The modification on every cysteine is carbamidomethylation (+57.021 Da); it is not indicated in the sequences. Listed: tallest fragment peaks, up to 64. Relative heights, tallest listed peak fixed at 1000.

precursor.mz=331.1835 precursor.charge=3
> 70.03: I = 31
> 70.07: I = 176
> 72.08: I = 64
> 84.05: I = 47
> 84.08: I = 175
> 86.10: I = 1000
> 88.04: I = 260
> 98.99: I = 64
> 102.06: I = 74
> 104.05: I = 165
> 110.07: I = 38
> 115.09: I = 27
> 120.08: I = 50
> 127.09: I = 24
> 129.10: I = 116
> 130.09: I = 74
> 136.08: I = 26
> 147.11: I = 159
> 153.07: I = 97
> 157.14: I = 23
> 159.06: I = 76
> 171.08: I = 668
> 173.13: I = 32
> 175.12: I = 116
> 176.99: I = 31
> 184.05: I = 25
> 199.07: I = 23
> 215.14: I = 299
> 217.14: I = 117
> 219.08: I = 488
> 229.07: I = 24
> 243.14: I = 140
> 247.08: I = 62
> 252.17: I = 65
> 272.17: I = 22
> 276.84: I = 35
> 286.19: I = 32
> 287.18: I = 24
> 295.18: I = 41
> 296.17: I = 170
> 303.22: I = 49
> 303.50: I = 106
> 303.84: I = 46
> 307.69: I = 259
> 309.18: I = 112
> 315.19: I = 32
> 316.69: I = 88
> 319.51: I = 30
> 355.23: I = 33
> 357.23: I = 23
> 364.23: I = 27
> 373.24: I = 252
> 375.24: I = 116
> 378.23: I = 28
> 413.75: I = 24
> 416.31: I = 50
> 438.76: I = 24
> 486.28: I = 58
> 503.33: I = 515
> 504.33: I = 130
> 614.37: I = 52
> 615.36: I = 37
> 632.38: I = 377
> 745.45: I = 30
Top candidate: DMLESIRK (99%)
Chemical formula: C41H74N12O14S
Theoretical neutral mass: 990.5168 Da
Bonds covered: 6 of 7
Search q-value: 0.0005
Precursor neutral mass: 990.529 Da
Cleavage: one end was not made by the enzyme
Ion assignments: 147.11: y1 +K, 303.22: y2 +R, 503.33: y4 +SI, 252.17: y4(2+), 632.38: y5 +E, 316.69: y5(2+), 373.24: y6(2+) +L, 438.76: y7(2+) +M, 247.08: b2 +DM, 129.10: y1-H2O, 130.09: y1-NH3, 286.19: y2-NH3, 614.37: y5-H2O, 615.36: y5-NH3, 307.69: y5-H2O(2+), 364.23: y6-H2O(2+), 229.07: b2-H2O, 88.04: a1, 219.08: a2, 215.14: LE-CO internal, 243.14: LE internal, 357.23: SIR internal, 84.05: Imm-E-H2O, 84.08: Imm-K-NH3, 86.10: Imm-L/I, 102.06: Imm-E, 104.05: Imm-M

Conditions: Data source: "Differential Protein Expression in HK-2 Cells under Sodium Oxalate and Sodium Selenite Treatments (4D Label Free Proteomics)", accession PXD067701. This one is from Homo sapiens. Experimental condition: strain: HK-2; material: cells. Peptides were produced with trypsin as the protease. Fragment spectra were generated by HCD and measured on Q Exactive.